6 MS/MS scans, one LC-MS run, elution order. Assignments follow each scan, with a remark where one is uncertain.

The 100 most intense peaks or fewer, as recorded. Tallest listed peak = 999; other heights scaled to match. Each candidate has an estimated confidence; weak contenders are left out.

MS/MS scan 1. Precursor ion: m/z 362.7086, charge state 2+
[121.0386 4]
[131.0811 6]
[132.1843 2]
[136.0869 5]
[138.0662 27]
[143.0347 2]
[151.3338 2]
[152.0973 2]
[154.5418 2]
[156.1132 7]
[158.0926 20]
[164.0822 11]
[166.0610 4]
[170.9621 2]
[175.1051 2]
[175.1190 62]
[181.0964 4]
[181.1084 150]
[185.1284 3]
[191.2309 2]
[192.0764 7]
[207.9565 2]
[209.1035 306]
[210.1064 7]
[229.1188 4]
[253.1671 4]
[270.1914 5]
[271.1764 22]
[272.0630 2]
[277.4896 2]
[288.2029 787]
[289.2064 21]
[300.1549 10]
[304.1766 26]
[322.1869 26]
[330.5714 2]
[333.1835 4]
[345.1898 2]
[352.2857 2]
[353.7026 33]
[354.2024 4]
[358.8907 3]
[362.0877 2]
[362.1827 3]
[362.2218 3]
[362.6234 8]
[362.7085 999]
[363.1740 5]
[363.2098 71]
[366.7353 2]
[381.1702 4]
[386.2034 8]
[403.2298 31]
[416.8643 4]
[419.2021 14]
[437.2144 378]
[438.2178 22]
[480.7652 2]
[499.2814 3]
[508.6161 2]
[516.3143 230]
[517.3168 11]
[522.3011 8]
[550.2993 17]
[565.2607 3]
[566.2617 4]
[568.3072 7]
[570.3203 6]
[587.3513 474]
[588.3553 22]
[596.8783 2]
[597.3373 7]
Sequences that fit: no reliable match

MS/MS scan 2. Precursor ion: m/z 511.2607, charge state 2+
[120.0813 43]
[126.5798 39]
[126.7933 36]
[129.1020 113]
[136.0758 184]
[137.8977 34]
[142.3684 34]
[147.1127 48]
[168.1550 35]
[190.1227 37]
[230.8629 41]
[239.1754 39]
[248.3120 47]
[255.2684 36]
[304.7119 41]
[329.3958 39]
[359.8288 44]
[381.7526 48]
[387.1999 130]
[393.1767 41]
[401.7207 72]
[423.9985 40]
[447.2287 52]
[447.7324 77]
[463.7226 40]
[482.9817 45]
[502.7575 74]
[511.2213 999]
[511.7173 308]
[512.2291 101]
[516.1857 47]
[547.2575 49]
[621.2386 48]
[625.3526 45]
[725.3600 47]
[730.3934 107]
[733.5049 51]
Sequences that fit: no peptide assigned

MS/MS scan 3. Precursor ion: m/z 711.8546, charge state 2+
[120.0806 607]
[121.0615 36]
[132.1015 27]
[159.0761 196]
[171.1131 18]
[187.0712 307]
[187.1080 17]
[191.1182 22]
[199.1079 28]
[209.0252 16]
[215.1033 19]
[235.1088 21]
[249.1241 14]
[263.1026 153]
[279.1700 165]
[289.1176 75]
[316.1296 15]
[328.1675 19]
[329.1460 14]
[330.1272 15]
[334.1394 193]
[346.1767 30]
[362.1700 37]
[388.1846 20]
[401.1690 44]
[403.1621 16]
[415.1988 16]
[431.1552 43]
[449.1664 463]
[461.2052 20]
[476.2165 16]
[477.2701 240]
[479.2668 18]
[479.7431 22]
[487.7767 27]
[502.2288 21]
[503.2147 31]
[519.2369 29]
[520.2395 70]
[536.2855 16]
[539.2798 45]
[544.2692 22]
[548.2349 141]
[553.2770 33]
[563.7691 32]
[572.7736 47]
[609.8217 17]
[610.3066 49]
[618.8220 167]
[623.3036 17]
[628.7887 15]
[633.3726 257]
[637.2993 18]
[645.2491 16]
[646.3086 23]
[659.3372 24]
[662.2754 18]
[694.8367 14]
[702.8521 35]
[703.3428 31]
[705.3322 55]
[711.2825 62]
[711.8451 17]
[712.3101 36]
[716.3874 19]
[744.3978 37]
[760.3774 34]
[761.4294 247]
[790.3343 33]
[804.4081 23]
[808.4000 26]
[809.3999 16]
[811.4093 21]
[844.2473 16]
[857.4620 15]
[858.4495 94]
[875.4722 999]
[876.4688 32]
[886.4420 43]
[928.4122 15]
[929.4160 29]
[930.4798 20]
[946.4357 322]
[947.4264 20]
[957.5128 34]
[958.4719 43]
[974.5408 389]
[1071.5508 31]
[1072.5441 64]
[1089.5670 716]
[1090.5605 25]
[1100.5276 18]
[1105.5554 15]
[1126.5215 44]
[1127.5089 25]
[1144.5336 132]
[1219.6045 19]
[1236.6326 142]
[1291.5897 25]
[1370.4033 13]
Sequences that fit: {"ADFDEDISKRAR": 0.30, "something else": 0.70}
Peaks accounted for: 1089.5670 (y9); 120.0806 (Imm-F); 449.1664 (b4); 974.5408 (y8); 187.0712 (b2); 159.0761 (a2); 334.1394 (b3); 618.8220 (y10^2); 263.1026 (int. DF); 1236.6326 (y10); 1072.5441 (y9-NH3); 610.3066 (y10-NH3^2); 431.1552 (b4-H2O); 702.8521 (precursor-H2O^2); 957.5128 (y8-NH3); 1071.5508 (y9-H2O); 703.3428 (precursor-NH3^2); 487.7767 (y8^2); 502.2288 (b9-H2O^2); 235.1088 (int. DF-CO); 1219.6045 (y10-NH3); 609.8217 (y10-H2O^2); 536.2855 (y9-H2O^2); 316.1296 (b3-H2O)

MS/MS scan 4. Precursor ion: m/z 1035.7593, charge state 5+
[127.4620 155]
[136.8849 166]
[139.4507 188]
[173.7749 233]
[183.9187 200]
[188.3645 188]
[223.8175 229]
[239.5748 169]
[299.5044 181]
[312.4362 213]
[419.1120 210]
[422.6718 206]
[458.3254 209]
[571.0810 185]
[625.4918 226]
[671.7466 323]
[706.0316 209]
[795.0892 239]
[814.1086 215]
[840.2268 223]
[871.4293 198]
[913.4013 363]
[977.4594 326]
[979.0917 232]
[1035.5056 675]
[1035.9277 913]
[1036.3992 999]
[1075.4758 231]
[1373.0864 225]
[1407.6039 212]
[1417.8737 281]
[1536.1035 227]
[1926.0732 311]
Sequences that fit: not identified

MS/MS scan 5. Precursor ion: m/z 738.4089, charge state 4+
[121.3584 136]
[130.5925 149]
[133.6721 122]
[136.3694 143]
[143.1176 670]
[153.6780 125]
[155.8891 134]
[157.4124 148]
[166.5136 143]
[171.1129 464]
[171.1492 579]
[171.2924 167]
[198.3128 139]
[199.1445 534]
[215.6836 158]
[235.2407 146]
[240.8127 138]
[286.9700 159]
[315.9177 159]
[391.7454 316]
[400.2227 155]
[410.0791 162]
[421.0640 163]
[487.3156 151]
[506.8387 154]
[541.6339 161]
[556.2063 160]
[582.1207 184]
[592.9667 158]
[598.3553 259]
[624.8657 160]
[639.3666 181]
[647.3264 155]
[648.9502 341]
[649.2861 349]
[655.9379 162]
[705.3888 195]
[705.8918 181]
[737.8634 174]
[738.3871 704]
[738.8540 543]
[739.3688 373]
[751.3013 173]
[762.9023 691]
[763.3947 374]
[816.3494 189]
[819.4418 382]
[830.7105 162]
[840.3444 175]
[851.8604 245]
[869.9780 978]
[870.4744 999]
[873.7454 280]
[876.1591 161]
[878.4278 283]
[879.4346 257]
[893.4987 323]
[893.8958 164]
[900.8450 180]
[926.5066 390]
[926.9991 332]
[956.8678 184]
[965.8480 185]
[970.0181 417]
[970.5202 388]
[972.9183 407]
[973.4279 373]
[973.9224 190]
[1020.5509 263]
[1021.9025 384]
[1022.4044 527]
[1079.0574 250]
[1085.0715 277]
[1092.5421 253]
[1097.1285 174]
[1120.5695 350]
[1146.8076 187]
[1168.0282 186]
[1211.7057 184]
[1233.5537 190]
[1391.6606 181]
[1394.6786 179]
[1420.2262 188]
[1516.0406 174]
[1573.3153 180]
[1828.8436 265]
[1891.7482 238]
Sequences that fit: not identified

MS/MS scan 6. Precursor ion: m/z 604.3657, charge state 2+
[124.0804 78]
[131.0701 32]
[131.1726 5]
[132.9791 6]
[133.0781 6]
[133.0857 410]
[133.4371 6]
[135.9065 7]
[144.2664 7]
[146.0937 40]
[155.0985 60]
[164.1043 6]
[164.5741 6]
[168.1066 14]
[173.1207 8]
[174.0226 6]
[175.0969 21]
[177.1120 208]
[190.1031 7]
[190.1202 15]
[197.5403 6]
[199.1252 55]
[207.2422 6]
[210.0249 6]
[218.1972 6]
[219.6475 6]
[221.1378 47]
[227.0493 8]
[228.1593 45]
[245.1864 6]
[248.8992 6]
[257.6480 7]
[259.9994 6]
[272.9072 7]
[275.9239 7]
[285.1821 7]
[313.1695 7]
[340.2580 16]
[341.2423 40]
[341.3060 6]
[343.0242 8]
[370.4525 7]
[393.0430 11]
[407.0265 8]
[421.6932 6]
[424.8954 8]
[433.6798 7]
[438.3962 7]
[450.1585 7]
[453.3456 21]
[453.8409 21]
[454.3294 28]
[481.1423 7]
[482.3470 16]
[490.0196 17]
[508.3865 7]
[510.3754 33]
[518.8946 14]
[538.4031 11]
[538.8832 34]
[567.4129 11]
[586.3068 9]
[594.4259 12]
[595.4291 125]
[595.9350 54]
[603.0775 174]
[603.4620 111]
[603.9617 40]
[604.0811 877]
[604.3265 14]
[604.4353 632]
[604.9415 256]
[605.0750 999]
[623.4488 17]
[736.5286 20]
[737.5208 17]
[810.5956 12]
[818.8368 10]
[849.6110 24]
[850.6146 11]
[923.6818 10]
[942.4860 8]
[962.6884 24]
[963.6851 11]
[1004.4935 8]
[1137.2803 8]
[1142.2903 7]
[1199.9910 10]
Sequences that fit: no confident match

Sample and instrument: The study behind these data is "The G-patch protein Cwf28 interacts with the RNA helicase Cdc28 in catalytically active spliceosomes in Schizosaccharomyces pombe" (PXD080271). The sample was taken from Schizosaccharomyces pombe. Recorded for this sample: strain: h- cwf28-TAP::KanMX4; genotype: Cwf28 C-terminally TAP-tagged; material: tandem affinity purification eluate from cells; treatment: bait: Cwf28-TAP; medium: YE + 5S, 32 °C; extract: tandem affinity purification, tryptic digest. Protein cleavage by trypsin. Spectra were recorded on LTQ Orbitrap Elite using HCD fragmentation.